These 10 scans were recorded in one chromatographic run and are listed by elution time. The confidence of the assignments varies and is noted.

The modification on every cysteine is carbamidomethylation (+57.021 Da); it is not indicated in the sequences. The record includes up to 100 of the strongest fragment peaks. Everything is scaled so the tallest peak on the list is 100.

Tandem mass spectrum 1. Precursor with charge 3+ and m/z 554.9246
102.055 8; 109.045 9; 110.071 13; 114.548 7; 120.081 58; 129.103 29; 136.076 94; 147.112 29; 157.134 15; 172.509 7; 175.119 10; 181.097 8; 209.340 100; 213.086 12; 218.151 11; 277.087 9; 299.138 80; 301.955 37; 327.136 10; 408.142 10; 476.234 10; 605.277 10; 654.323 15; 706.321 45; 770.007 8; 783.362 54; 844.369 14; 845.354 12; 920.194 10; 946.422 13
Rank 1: FGAHSEGTGLTEEEAK
Assignment confidence: highly likely, 90%
Elemental formula: C70H107N19O28
Monoisotopic mass: 1661.7533 Da
Backbone bonds with an ion: 6 of 15
Fragment matches: 147.112 [y1]; 218.151 [y2]; 476.234 [y4]; 605.277 [y5]; 706.321 [y6]; 844.369 [b9]; 129.103 [y1-H2O]; 102.055 [imm E]; 110.071 [imm H]; 120.081 [imm F]

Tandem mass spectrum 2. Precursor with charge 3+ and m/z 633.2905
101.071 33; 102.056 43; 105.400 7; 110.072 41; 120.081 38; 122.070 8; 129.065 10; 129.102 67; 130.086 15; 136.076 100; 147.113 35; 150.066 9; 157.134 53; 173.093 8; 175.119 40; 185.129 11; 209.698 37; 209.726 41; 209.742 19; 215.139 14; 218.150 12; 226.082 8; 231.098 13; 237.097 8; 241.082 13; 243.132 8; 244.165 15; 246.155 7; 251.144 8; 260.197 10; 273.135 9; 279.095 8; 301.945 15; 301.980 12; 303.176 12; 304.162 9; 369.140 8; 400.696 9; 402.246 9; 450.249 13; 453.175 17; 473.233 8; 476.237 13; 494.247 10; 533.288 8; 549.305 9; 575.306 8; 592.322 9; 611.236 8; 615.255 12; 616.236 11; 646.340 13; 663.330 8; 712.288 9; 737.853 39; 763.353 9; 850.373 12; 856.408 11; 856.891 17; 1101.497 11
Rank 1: none found

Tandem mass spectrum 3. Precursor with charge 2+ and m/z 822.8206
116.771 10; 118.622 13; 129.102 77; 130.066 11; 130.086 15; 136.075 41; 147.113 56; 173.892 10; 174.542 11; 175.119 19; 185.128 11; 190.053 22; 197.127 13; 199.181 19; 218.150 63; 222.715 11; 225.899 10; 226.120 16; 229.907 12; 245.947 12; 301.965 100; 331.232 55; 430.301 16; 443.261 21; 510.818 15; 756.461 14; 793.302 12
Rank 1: no reliable match

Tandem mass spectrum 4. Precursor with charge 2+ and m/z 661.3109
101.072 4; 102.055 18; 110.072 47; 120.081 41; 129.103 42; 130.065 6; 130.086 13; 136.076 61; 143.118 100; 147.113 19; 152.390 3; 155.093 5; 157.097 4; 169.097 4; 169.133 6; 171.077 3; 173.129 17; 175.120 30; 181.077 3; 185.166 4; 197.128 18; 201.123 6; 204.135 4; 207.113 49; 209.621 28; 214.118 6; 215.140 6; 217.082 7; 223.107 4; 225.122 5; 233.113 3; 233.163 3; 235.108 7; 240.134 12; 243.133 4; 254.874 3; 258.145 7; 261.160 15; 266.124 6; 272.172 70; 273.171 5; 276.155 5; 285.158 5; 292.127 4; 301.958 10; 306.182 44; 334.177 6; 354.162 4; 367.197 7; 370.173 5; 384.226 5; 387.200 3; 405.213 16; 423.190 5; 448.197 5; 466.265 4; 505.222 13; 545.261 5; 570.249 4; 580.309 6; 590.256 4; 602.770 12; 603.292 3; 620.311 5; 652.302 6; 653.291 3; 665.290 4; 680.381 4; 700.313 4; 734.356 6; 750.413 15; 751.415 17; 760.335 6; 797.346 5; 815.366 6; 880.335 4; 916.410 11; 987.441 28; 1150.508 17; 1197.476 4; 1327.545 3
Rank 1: no reliable match

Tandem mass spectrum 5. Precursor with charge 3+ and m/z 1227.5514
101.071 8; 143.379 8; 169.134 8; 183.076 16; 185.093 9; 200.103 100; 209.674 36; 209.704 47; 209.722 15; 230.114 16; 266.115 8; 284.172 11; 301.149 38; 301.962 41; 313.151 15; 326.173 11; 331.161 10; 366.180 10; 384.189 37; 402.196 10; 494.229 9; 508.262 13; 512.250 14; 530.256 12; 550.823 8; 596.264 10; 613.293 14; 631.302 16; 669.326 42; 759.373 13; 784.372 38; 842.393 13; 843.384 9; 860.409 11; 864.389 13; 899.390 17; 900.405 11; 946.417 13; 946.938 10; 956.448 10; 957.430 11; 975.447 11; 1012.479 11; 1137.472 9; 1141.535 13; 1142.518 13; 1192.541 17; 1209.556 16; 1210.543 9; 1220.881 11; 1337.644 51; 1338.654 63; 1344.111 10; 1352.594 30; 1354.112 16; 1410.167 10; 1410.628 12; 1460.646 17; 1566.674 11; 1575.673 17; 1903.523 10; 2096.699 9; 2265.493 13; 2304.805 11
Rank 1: not identified

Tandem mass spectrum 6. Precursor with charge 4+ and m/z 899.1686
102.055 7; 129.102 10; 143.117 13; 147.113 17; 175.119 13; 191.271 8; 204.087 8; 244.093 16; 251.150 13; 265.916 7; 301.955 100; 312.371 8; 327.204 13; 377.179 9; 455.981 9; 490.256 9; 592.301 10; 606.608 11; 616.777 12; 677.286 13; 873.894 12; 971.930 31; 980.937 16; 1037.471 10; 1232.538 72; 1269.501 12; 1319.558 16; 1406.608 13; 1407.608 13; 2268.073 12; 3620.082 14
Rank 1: not identified

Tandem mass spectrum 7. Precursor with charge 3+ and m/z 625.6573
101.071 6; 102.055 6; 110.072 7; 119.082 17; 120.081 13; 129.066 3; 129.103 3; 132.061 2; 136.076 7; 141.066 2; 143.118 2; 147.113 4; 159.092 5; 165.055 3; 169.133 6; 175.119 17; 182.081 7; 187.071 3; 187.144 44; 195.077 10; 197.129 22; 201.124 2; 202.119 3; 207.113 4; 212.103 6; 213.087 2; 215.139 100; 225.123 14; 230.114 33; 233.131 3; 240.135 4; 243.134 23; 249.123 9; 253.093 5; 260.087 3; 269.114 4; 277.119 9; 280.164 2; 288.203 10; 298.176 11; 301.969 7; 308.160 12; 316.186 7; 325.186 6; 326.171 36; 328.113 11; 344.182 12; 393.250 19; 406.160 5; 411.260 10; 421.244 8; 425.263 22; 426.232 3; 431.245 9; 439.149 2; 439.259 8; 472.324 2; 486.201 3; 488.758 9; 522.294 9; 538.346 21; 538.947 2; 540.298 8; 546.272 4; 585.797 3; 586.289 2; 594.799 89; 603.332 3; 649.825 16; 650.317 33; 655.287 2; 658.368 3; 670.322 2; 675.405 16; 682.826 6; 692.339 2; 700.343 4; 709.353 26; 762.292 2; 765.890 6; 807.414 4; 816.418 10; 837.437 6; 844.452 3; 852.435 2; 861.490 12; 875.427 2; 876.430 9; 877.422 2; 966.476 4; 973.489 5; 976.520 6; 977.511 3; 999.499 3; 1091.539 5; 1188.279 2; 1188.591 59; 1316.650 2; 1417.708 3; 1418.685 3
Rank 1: no confident match

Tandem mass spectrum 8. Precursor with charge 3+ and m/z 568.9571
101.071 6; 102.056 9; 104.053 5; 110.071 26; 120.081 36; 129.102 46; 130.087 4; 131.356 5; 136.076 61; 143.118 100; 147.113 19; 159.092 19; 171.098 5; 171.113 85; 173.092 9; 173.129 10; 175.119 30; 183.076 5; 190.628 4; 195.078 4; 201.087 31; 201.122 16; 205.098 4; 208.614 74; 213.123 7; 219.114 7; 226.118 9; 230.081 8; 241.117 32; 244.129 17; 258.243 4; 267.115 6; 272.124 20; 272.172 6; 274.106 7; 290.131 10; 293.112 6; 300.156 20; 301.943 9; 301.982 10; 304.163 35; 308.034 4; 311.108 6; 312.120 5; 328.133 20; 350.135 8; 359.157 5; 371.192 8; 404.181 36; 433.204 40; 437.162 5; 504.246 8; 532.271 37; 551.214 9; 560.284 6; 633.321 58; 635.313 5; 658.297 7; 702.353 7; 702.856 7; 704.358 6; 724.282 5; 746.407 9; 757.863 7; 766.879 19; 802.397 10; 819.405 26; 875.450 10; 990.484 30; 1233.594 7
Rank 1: VAKTVDTDELTVEER
Assignment confidence: highly likely, 90%
Elemental formula: C71H121N19O29
Monoisotopic mass: 1703.8578 Da
Backbone bonds with an ion: 9 of 14
Protein match: 14-3-3-like protein GF14 nu (GRF7, Q96300)
Organism: Arabidopsis thaliana
Fragment matches: 175.119 [y1]; 304.163 [y2]; 433.204 [y3]; 532.271 [y4]; 633.321 [y5]; 746.407 [y6]; 875.450 [y7]; 990.484 [y8]; 171.113 [b2]; 143.118 [a2]; 102.056 [imm E]

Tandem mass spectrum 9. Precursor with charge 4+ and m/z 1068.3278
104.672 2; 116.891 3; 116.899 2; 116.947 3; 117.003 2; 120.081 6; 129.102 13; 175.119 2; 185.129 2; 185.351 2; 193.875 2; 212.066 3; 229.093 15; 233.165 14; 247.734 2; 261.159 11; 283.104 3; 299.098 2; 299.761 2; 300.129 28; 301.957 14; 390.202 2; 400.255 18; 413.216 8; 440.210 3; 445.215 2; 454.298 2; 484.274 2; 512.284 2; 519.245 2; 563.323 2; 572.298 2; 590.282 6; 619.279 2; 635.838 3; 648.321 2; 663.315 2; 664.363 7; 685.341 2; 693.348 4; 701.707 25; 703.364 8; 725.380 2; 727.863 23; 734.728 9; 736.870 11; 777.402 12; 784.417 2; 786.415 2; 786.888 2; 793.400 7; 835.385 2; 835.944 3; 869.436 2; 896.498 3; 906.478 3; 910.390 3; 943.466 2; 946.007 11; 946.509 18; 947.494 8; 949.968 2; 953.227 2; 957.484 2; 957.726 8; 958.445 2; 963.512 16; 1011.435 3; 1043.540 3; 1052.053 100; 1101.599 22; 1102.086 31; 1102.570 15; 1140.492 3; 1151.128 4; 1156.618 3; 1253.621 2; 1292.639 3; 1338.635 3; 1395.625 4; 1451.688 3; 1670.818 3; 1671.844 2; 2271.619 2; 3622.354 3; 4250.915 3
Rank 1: not identified

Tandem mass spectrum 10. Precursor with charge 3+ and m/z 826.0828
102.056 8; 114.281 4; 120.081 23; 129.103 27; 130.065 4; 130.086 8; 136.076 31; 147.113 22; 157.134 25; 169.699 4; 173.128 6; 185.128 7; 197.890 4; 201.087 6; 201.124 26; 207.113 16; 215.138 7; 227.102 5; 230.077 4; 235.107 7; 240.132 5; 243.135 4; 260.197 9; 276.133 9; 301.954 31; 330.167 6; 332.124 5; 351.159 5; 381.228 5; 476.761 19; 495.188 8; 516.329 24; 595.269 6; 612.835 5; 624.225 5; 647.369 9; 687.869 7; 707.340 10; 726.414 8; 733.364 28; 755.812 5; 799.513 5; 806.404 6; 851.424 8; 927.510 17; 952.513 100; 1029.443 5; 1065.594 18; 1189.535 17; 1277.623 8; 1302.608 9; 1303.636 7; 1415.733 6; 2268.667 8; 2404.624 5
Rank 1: unidentified

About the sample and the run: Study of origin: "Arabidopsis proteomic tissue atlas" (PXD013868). The sample was sourced from Arabidopsis thaliana. Tissues homogenized, trypsin digested; full proteome fractionated by hydrophilic strong anion exchange (24 fractions), phosphopeptides IMAC-enriched and basic RP fractionated; native SEC (Superose 6, 80 fractions); DDA on Q Exactive HF. Sample conditions: strain: Columbia-0; genotype: wild type. Digestion was done with trypsin. Tandem mass spectra were obtained on Q Exactive HF by means of HCD fragmentation.